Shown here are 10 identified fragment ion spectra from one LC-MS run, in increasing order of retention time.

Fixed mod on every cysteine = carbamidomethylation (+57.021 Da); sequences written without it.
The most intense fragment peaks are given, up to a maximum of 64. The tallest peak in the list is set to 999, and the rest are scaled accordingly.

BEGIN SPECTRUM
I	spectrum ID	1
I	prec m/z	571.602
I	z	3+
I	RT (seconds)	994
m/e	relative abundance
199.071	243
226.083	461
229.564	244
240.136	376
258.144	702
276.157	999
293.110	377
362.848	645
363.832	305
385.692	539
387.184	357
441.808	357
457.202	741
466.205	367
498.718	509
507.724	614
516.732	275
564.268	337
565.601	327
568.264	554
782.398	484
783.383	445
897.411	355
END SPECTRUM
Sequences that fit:
  ENAHINHDTLYEEK - 90%
Peak identities:
m/z 226.08: b2-H2O
m/z 258.14: y2-H2O
m/z 276.16: y2
m/z 387.18: y3-H2O
m/z 457.20: b8-H2O²⁺
m/z 466.21: b8²⁺
m/z 507.72: b9-H2O²⁺
m/z 516.73: b9²⁺
m/z 564.27: b10-H2O²⁺
m/z 565.60: prec-H2O³⁺
m/z 568.26: y4
m/z 782.40: y6
m/z 783.38: y13-H2O²⁺

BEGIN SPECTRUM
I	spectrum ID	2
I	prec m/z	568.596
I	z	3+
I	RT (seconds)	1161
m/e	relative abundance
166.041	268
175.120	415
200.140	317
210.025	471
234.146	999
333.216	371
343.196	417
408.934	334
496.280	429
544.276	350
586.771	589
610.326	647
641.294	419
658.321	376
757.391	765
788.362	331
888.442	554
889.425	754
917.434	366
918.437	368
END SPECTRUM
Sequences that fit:
  KVDSNNECFNYVSK - 99%
Peak identities:
m/z 234.15: y2
m/z 333.22: y3
m/z 343.20: b3
m/z 496.28: y4
m/z 544.28: b5
m/z 610.33: y5
m/z 641.29: b6-NH3
m/z 658.32: b6
m/z 757.39: y6
m/z 788.36: y13²⁺
m/z 917.43: y7
m/z 918.44: y7 13C

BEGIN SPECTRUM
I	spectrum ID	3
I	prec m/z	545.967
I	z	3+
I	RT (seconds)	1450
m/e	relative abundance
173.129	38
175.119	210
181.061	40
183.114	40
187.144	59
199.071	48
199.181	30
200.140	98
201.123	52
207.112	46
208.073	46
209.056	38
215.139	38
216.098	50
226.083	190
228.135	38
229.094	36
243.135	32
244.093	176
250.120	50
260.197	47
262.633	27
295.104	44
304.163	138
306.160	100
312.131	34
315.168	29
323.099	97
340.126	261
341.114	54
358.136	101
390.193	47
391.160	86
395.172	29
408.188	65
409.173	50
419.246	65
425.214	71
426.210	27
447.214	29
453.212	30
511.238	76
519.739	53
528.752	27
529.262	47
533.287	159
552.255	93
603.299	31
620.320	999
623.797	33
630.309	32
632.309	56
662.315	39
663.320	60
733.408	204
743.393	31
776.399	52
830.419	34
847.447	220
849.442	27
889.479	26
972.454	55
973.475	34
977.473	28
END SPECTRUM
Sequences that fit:
  EREHLNNQLEILK - 90%
Peak identities:
m/z 187.14: y3²⁺
m/z 260.20: y2
m/z 390.19: b6²⁺
m/z 447.21: b7²⁺
m/z 511.24: b8²⁺
m/z 552.26: b4
m/z 623.80: b10-NH3²⁺
m/z 632.31: b10²⁺
Probable co-eluting peptide: ENNISNLMR, charge 2, m/z 545.77; its peaks: y1 175.12, b2 244.09, y2 306.16, b3 358.14, y3 419.25, y4 533.29, y5 620.32, y7 847.45

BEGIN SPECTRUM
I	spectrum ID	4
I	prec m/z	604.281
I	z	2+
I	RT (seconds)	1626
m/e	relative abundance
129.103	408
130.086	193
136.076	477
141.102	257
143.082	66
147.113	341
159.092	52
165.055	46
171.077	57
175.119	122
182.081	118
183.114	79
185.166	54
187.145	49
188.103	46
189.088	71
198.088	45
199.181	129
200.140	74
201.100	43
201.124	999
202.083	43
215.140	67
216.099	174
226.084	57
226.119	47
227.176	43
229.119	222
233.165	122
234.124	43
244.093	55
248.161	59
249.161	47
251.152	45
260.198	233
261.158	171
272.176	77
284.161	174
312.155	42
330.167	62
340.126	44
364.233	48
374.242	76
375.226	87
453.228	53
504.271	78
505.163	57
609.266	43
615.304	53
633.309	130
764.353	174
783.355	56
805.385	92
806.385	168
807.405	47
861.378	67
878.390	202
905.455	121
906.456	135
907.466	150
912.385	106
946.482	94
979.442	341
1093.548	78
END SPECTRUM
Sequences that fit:
  DLTNMEEDLK - 99%
Peak identities:
m/z 129.10: y1-H2O
m/z 130.09: y1-NH3
m/z 147.11: y1
m/z 187.15: internal LT-CO
m/z 188.10: internal TN-CO
m/z 198.09: internal TN-H2O
m/z 201.12: a2
m/z 215.14: internal LT
m/z 216.10: internal TN
m/z 229.12: b2
m/z 260.20: y2
m/z 312.16: b3-H2O
m/z 330.17: b3
m/z 375.23: y3
m/z 504.27: y4
m/z 505.16: internal MEED
m/z 615.30: y5-H2O
m/z 633.31: y5
m/z 764.35: y6
m/z 861.38: y7-NH3
m/z 878.39: y7
m/z 979.44: y8

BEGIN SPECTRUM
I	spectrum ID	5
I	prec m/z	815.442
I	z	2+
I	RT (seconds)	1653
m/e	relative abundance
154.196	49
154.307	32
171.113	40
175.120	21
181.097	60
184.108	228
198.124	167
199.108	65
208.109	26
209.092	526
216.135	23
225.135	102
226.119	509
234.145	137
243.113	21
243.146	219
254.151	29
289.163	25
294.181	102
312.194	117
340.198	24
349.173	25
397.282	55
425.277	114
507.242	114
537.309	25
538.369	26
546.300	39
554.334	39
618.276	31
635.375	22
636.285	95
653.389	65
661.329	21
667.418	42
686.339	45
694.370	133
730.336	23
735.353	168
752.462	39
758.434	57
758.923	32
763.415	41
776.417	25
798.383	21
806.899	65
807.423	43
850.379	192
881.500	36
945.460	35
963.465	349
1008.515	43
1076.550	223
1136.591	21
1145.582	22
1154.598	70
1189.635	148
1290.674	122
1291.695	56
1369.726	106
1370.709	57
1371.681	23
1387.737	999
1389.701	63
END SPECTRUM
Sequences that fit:
  NKPTLILDVEGTDSK - 99%
Peak identities:
m/z 171.11: internal PT-CO
m/z 181.10: internal PT-H2O
m/z 199.11: internal PT
m/z 216.14: y2-H2O
m/z 225.14: b2-H2O
m/z 226.12: b2-NH3
m/z 234.15: y2
m/z 243.15: b2
m/z 294.18: internal PTL-H2O
m/z 312.19: internal PTL
m/z 340.20: b3
m/z 349.17: y3
m/z 425.28: internal PTLI
m/z 507.24: y5
m/z 537.31: b5-NH3
m/z 554.33: b5
m/z 618.28: y6-H2O
m/z 636.29: y6
m/z 653.39: internal PTLILD
m/z 667.42: b6
m/z 694.37: y13²⁺
m/z 735.35: y7
m/z 850.38: y8
m/z 945.46: y9-H2O
m/z 963.47: y9
m/z 1076.55: y10
m/z 1189.64: y11
m/z 1290.67: y12
m/z 1369.73: y13-H2O
m/z 1370.71: y13-NH3
m/z 1387.74: y13

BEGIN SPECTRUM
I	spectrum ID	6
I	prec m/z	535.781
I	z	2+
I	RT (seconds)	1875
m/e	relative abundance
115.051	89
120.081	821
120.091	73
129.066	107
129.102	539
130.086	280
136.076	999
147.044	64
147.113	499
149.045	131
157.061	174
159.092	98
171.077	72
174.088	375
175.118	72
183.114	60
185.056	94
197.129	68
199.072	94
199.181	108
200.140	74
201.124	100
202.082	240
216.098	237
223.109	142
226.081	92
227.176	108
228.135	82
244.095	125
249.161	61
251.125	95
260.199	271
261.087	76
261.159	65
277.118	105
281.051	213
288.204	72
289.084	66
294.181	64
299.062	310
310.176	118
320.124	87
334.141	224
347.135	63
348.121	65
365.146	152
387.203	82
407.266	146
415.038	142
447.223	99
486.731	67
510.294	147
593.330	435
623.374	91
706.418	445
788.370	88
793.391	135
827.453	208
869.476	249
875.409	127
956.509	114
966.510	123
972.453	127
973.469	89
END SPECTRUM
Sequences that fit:
  NSYLGEFIK - 99%
Peak identities:
m/z 120.08: Imm-F
m/z 129.10: y1-H2O
m/z 130.09: y1-NH3
m/z 136.08: Imm-Y
m/z 147.11: y1
m/z 174.09: a2
m/z 185.06: b2-NH3
m/z 202.08: b2
m/z 260.20: y2
m/z 261.16: internal FI
m/z 277.12: internal EF
m/z 334.14: internal GEF
m/z 347.14: b3-H2O
m/z 348.12: b3-NH3
m/z 365.15: b3
m/z 407.27: y3
m/z 447.22: internal LGEF
m/z 593.33: y5
m/z 706.42: y6
m/z 869.48: y7
m/z 956.51: y8

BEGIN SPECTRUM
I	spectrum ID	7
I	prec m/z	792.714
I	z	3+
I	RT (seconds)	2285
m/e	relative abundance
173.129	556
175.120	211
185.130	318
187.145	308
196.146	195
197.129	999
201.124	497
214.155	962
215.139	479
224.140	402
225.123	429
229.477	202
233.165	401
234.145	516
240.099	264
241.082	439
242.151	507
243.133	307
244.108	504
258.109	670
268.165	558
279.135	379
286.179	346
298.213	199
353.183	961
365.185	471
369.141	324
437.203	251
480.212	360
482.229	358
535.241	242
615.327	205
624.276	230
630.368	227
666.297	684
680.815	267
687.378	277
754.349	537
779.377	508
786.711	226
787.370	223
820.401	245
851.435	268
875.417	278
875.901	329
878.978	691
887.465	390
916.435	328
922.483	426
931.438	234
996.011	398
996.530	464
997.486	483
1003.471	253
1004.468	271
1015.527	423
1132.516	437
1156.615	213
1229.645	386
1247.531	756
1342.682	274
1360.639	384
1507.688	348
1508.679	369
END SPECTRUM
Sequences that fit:
  QLQEQLEFLDESHIWDMSK - 99%
Peak identities:
m/z 214.16: a2
m/z 215.14: internal LE-CO
m/z 224.14: b2-H2O
m/z 225.12: b2-NH3
m/z 234.15: y2
m/z 240.10: internal QE-H2O
m/z 242.15: b2
m/z 243.13: internal LE
m/z 258.11: internal QE
m/z 353.18: b3-NH3
m/z 365.19: y3
m/z 480.21: y4
m/z 482.23: b4-NH3
m/z 624.28: y10²⁺
m/z 666.30: y5
m/z 680.82: y11²⁺
m/z 754.35: y12²⁺
m/z 779.38: y6
m/z 786.71: prec-H2O³⁺
m/z 851.44: b7-H2O
m/z 875.42: y14²⁺
m/z 916.44: y7
m/z 997.49: b16-H2O²⁺
m/z 1003.47: y8
m/z 1004.47: y8 13C
m/z 1132.52: y9
m/z 1247.53: y10
m/z 1360.64: y11
m/z 1507.69: y12
m/z 1508.68: y12 13C

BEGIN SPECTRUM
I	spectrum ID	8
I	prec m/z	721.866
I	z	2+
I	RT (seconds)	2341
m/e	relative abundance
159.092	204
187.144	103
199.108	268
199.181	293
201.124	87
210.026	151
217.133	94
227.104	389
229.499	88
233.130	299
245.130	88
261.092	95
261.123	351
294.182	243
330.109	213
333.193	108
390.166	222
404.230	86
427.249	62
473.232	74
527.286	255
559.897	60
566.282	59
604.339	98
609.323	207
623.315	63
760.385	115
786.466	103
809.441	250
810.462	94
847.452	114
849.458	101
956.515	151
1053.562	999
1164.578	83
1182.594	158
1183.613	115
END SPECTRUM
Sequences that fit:
  YPEPFSISEVFK - 99%
Peak identities:
m/z 199.11: internal PE-CO
m/z 201.12: internal SI
m/z 217.13: internal PF-CO
m/z 227.10: internal PE
m/z 233.13: a2
m/z 245.13: internal PF
m/z 261.12: b2
m/z 294.18: y2
m/z 390.17: b3
m/z 527.29: y9²⁺
m/z 609.32: y5
m/z 809.44: y7
m/z 956.52: y8
m/z 1053.56: y9

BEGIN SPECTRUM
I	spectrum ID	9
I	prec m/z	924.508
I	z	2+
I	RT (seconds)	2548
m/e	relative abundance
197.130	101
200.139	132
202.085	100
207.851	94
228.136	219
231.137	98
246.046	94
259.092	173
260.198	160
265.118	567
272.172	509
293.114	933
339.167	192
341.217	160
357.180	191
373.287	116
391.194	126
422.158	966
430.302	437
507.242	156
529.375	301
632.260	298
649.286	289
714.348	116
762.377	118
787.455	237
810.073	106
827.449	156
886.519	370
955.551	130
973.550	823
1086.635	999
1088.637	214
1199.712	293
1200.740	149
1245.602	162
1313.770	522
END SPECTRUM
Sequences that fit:
  YEEINILSVEEVGLLK - 99%
Peak identities:
m/z 200.14: internal IN-CO
m/z 228.14: internal IN
m/z 259.09: internal EE
m/z 260.20: y2
m/z 265.12: a2
m/z 293.11: b2
m/z 339.17: internal EIN-H2O
m/z 341.22: internal INI
m/z 357.18: internal EIN
m/z 373.29: y3
m/z 422.16: b3
m/z 430.30: y4
m/z 529.38: y5
m/z 632.26: b5-NH3
m/z 649.29: b5
m/z 762.38: b6
m/z 787.46: y7
m/z 886.52: y8
m/z 955.55: y9-H2O
m/z 973.55: y9
m/z 1086.64: y10
m/z 1199.71: y11
m/z 1313.77: y12

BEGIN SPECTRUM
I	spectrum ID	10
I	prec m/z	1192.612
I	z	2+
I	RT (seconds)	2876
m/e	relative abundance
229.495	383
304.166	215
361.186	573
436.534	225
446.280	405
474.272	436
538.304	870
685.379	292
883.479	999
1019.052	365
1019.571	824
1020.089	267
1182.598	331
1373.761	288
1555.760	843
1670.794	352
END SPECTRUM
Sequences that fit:
  GVFGIIQNPFENGQPTFPFFK - 90%
Peak identities:
m/z 304.17: b3
m/z 361.19: b4
m/z 446.28: a5
m/z 474.27: b5
m/z 538.30: y4
m/z 685.38: y5
m/z 883.48: y7
m/z 1182.60: y10
m/z 1555.76: y13

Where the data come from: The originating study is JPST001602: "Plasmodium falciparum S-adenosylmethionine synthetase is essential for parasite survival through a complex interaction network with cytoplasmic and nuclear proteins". Proteins were cut into peptides with trypsin. Dissociation method: HCD.